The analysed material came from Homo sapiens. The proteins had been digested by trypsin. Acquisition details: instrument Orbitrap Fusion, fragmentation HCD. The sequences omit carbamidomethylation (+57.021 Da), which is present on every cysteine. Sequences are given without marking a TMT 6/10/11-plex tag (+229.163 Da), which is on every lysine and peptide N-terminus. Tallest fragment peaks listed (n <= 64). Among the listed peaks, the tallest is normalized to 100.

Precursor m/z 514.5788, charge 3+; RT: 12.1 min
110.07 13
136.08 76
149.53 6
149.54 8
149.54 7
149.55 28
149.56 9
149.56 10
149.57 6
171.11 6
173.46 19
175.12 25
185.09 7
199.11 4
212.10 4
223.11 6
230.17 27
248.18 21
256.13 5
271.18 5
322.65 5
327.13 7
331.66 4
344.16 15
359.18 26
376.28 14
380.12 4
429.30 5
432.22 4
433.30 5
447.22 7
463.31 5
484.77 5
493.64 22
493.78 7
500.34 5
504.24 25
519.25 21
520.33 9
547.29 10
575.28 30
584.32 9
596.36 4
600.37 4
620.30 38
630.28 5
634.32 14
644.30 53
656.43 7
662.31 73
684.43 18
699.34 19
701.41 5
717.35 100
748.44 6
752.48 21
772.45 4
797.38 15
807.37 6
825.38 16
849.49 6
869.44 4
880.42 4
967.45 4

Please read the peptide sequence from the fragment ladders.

Precursor: m/z 514.5788; charge: 3+; neutral mass: 1540.715 Da.

y ladder as read from the C-terminus, with water plus a proton (19.018) as the base:
y1 175.12: +156.10 = R
y3 432.22: +257.10 = tentatively A + W, or C(+57.02) + P, or E + Q, order unknown
y4 519.25: +87.03 = S
y5 620.30: +101.05 = T
y6 717.35: +97.05 = P
y7 880.42: +163.07 = Y
y8 967.45: +87.03 = S
The gap from the last y ion to the whole peptide (MH+) is 574.27, which corresponds to a stretch of undetermined residues

Series: b; read from: N-terminus; start: a proton (1.007):
b2 447.22: +446.21 = tentatively C(+57.02) + G, after taking off the terminal +229.16, order unknown
b3 504.24: +57.02 = G
b4 575.28: +71.04 = A
b5 662.31: +87.03 = S
b6 825.38: +163.07 = Y

That gives {446.21}GASYPTS{257.10}R; these steps do not settle the rest.

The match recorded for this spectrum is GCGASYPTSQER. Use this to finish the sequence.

The gap of 446.21 is [TMT6plex]-GC[Carbamidomethyl], calculated 446.215.
The gap of 257.10 is QE, calculated 257.101.
Calculated mass 1540.714 Da; observed 1540.715 Da.

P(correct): 99%
Peak labels:
mz,ion
175.12,y1
432.22,y3
519.25,y4
620.30,y5
717.35,y6
359.18,y6(2+)
880.42,y7
967.45,y8
447.22,b2
504.24,b3
575.28,b4
662.31,b5
825.38,b6
699.34,y6-18
644.30,b5-18
807.37,b6-18
547.29,a4
634.32,a5
797.38,a6
171.11,int. PT-28
199.11,int. PT
136.08,imm(Y)
230.17,tag ion